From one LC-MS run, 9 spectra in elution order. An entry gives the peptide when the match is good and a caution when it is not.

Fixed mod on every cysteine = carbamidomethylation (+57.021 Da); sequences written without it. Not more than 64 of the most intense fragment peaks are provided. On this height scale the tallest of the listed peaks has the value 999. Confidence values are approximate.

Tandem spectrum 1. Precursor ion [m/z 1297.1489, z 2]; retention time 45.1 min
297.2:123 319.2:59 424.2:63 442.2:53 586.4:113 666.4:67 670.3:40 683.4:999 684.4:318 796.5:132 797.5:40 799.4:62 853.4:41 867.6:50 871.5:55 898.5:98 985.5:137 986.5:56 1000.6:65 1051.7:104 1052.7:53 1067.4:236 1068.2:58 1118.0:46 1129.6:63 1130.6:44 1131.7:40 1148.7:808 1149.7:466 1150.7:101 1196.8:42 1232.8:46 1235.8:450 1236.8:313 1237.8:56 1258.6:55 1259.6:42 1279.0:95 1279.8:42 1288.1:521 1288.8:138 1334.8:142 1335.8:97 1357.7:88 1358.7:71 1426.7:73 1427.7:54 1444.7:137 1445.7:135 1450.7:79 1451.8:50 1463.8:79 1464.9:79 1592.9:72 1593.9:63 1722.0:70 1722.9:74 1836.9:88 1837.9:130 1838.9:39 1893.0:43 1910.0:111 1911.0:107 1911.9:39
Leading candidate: EAGTTPAKDEEEVSPPSALPPGLGSR picked at isotope +1
ID confidence: firm
Labelled peaks: 319.2 y3, 586.4 y6, 683.4 y7, 796.5 y8, 867.6 y9, 1051.7 y11, 1148.7 y12, 1235.8 y13, 1334.8 y14, 1463.8 y15, 1592.9 y16, 1722.0 y17, 1836.9 y18, 1067.4 y21++, 1196.8 y24++, 871.5 b9, 1000.6 b10, 1129.6 b11, 1258.6 b12, 1357.7 b13, 1444.7 b14, 1910.0 b19, 666.4 y7-NH3, 442.2 b5-H2O, 853.4 b9-H2O, 1426.7 b14-H2O, 1893.0 b19-NH3, 1288.1 p-H2O++, 684.4 y7 isotope, 797.5 y8 isotope, 1052.7 y11 isotope, 1149.7 y12 isotope, 1236.8 y13 isotope, 1259.6 b12 isotope, 1335.8 y14 isotope, 1358.7 b13 isotope, 1445.7 b14 isotope, 1464.9 y15 isotope, 1593.9 y16 isotope, 1722.9 y17 isotope, 1911.0 b19 isotope

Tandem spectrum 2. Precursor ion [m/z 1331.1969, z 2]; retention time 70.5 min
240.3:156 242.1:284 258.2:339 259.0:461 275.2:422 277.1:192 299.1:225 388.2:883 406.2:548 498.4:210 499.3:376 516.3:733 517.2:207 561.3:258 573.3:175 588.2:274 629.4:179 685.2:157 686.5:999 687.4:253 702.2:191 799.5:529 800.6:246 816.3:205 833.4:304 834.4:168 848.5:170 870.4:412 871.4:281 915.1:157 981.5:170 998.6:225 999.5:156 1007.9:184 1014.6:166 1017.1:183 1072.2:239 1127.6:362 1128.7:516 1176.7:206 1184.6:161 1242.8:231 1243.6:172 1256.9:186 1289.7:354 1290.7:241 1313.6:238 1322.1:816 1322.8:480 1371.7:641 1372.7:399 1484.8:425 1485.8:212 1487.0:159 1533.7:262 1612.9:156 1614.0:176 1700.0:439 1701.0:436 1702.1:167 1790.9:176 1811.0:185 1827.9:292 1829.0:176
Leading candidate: EFEISNLQSKIEDEQALGIQLQK picked at isotope +1
ID confidence: good
Labelled peaks: 275.2 y2, 388.2 y3, 516.3 y4, 629.4 y5, 799.5 y7, 870.4 y8, 998.6 y9, 1127.6 y10, 1242.8 y11, 1371.7 y12, 1484.8 y13, 1612.9 y14, 1700.0 y15, 1827.9 y16, 277.1 b2, 406.2 b3, 833.4 b7, 1176.7 b10, 1289.7 b11, 1533.7 b13, 1790.9 b15, 498.4 y4-H2O, 499.3 y4-NH3, 981.5 y9-NH3, 1811.0 y16-NH3, 259.0 b2-H2O, 588.2 b5-H2O, 702.2 b6-H2O, 816.3 b7-NH3, 686.5 y6 or y12++, 1322.1 p-H2O++, 517.2 y4 isotope, 800.6 y7 isotope, 834.4 b7 isotope, 871.4 y8 isotope, 999.5 y9 isotope, 1243.6 y11 isotope, 1290.7 b11 isotope, 1372.7 y12 isotope, 1485.8 y13 isotope, 1614.0 y14 isotope, 1701.0 y15 isotope, 1829.0 y16 isotope

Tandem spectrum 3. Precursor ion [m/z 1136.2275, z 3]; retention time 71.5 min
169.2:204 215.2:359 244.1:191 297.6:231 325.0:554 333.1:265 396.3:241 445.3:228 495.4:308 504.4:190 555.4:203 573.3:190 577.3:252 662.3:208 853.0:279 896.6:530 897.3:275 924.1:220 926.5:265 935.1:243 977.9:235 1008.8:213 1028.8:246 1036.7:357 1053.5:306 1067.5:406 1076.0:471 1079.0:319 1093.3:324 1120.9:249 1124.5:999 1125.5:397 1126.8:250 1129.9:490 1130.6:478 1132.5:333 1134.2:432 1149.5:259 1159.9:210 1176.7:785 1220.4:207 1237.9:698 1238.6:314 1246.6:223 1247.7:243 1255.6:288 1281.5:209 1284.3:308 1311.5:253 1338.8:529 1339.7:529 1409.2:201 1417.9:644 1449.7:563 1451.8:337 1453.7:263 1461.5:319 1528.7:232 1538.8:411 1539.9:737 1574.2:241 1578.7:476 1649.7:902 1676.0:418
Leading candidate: ELENSPDIHIVQAGNLHSLTIAEAFEEDTGR picked at isotope +1
ID confidence: fair
Close rivals: ELENSPDIHIVQAGN(+0.98)LHSLTIAEAFEEDTGR, speculative; ELENSPDIHIVQ(+0.98)AGNLHSLTIAEAFEEDTGR, speculative
Labelled peaks, assuming the first: 333.1 y3, 577.3 y5, 1053.5 y9, 1124.5 y10, 1237.9 y11, 1338.8 y12, 1451.8 y13, 1538.8 y14, 1676.0 y15, 1129.9 y21++, 1311.5 y24++, 1093.3 y30+++, 573.3 b5, 1247.7 b11, 977.9 b18++, 1120.9 y21-H2O++, 555.4 b5-H2O, 215.2 a2, 1125.5 y10 isotope, 1339.7 y12 isotope

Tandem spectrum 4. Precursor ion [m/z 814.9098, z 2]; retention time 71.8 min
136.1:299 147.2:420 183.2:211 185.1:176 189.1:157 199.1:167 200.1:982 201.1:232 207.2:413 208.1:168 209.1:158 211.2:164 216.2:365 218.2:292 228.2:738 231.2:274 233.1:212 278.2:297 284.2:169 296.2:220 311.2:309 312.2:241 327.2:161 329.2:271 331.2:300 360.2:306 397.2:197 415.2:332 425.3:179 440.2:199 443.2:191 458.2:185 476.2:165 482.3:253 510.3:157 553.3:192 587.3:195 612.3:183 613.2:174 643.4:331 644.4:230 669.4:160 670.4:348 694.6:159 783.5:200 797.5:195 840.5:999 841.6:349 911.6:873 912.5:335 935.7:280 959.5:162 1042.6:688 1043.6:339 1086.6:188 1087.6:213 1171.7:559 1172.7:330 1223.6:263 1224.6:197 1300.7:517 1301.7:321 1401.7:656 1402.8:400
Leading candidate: NLTEEMAGLD(-18.01)EIIAK
ID confidence: fair
Close rivals: NLTEEMAGLDE(-18.01)IIAK, speculative
Labelled peaks, assuming the first: 147.2 y1, 218.2 y2, 331.2 y3, 670.4 y6, 783.5 y7, 840.5 y8, 911.6 y9, 1042.6 y10, 1171.7 y11, 1300.7 y12, 1401.7 y13, 228.2 b2, 329.2 b3, 458.2 b4, 587.3 b5, 959.5 b9, 211.2 b2-NH3, 311.2 b3-H2O, 440.2 b4-H2O, 200.1 a2, 841.6 y8 isotope, 912.5 y9 isotope, 1043.6 y10 isotope, 1172.7 y11 isotope, 1301.7 y12 isotope, 1402.8 y13 isotope

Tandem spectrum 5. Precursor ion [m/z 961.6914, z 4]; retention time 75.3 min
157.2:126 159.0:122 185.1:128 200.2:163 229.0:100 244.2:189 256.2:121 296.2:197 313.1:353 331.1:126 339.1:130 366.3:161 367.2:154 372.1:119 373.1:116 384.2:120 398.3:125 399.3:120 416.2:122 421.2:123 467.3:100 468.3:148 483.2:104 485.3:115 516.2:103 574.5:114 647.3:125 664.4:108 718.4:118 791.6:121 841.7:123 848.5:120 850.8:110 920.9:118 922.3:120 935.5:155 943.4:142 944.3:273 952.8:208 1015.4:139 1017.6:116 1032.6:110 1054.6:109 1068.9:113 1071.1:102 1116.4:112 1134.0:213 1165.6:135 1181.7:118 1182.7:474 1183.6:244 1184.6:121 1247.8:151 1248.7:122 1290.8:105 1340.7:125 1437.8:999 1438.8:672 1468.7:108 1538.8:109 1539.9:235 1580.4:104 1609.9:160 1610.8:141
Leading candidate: unknown

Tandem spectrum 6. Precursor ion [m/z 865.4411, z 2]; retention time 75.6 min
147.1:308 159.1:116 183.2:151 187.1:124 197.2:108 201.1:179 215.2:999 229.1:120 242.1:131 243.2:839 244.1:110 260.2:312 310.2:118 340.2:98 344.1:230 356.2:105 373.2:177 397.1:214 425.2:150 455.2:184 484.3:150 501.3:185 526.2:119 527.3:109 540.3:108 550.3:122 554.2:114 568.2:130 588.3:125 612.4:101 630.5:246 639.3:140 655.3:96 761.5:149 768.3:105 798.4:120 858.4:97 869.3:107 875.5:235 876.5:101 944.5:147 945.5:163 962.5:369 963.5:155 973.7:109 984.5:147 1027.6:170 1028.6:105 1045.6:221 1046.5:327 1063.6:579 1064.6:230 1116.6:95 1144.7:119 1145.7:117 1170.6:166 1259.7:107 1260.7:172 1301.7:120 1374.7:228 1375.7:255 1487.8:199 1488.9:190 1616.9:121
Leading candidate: LELDD(-18.01)VTSNMEQIIK
ID confidence: tentative
Close rivals: LELDDVT(-18.01)SNMEQIIK, speculative; LELD(-18.01)DVTSNMEQIIK, speculative
Labelled peaks, assuming the first: 147.1 y1, 260.2 y2, 373.2 y3, 501.3 y4, 761.5 y6, 875.5 y7, 962.5 y8, 1063.6 y9, 1259.7 y11, 1374.7 y12, 1487.8 y13, 1616.9 y14, 243.2 b2, 356.2 b3, 568.2 b5, 768.3 b7, 242.1 y2-H2O, 484.3 y4-NH3, 612.4 y5-H2O, 858.4 y7-NH3, 944.5 y8-H2O, 945.5 y8-NH3, 1045.6 y9-H2O, 1046.5 y9-NH3, 1144.7 y10-H2O, 550.3 b5-H2O, 215.2 a2, 540.3 a5, 639.3 a6, 630.5 y5 or y11++, 876.5 y7 isotope, 963.5 y8 isotope, 1064.6 y9 isotope, 1488.9 y13 isotope

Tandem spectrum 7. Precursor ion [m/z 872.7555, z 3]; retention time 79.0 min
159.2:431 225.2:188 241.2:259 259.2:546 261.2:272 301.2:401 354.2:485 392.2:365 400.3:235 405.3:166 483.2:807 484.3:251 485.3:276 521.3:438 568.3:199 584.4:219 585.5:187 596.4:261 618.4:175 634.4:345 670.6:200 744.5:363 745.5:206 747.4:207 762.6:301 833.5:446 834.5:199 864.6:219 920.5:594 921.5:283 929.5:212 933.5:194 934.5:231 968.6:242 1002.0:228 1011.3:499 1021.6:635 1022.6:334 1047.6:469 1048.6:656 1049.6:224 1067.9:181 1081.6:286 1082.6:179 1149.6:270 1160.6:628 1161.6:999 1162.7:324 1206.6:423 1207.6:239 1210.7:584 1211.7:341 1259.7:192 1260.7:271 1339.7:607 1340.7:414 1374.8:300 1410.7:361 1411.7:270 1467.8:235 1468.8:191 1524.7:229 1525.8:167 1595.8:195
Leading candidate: ELEEISERLE(-18.01)EAGGATSAQIEMNK
ID confidence: speculative
Close rivals: ELEEISERLEE(-18.01)AGGATSAQIEMNK, speculative; ELEEIS(-18.01)ERLEEAGGATSAQIEMNK, speculative; ELE(-18.01)EISERLEEAGGATSAQIEMNK, speculative
Labelled peaks, assuming the first: 261.2 y2, 392.2 y3, 521.3 y4, 634.4 y5, 762.6 y6, 833.5 y7, 920.5 y8, 1021.6 y9, 1149.6 y11, 1206.6 y12, 1002.0 y19++, 1210.7 b10, 1339.7 b11, 670.6 b11++, 1410.7 b12, 1467.8 b13, 1524.7 b14, 1595.8 b15, 1048.6 b20++, 744.5 y6-H2O, 1259.7 y13-H2O, 1260.7 y13-NH3, 225.2 b2-H2O, 354.2 b3-H2O, 483.2 b4-H2O, 968.6 b8-H2O, 1081.6 b9-H2O, 596.4 b5-H2O or y17+++, 484.3 b4-H2O isotope, 834.5 y7 isotope, 921.5 y8 isotope, 1022.6 y9 isotope, 1207.6 y12 isotope, 1211.7 b10 isotope, 1340.7 b11 isotope, 1411.7 b12 isotope, 1468.8 b13 isotope, 1525.8 b14 isotope

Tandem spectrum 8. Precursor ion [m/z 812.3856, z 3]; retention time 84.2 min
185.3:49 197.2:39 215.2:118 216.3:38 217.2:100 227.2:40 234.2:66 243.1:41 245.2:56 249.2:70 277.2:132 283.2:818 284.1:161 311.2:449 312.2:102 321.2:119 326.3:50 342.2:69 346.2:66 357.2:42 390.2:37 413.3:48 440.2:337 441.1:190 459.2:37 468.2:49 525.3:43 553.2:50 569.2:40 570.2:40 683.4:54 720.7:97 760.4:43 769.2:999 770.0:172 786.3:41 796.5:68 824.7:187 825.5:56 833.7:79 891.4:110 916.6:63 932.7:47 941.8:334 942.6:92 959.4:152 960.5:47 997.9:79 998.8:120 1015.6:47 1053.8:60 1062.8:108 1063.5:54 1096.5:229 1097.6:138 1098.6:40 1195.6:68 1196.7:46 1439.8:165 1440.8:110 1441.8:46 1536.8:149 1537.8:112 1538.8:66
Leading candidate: unidentified

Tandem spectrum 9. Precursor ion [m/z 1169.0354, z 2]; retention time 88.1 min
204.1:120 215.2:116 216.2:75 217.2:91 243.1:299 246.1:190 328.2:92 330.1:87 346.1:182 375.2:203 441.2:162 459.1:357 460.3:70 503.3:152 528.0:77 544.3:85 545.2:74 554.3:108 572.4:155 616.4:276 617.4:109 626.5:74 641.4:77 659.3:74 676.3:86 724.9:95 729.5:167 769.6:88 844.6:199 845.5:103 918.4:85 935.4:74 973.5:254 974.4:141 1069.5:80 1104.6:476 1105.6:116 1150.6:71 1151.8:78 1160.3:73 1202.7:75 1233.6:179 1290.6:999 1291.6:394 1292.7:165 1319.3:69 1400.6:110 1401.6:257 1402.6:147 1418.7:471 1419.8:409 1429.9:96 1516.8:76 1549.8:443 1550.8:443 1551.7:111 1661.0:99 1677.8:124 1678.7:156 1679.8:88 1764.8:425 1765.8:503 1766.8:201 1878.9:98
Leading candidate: LETDISQMQ(+0.98)GEMEDILQEAR
ID confidence: tentative
Close rivals: LETDISQMQGEMEDILQEAR picked at isotope +1, speculative; LETDISQ(+0.98)MQGEMEDILQEAR, speculative
Labelled peaks, assuming the first: 246.1 y2, 375.2 y3, 503.3 y4, 616.4 y5, 729.5 y6, 844.6 y7, 973.5 y8, 1290.6 y11, 1550.8 y13, 1678.7 y14, 1765.8 y15, 1878.9 y16, 243.1 b2, 459.1 b4, 572.4 b5, 659.3 b6, 918.4 b8, 1401.6 y12-H2O, 441.2 b4-H2O, 554.3 b5-H2O, 641.4 b6-H2O, 215.2 a2, 544.3 a5, 1104.6 y9 or b10, 1233.6 y10 or b11, 1160.3 p-H2O++, 460.3 b4 isotope, 617.4 y5 isotope, 845.5 y7 isotope, 974.4 y8 isotope, 1291.6 y11 isotope, 1551.7 y13 isotope, 1679.8 y14 isotope, 1766.8 y15 isotope

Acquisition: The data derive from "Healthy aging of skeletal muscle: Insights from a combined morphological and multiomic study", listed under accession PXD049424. Derived from Homo sapiens. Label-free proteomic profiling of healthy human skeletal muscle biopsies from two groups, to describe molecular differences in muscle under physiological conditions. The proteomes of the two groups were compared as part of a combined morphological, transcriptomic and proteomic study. Conditions of this sample: material: skeletal muscle biopsy; clinical group: healthy (no neuromuscular disorder); extract: whole tissue protein lysate, tryptic digest. Digestion was done with trypsin. The peptide ions were fragmented by HCD; the mass spectrometer was Orbitrap Fusion Lumos. Expect fragment mass errors of up to 0.5 m/z.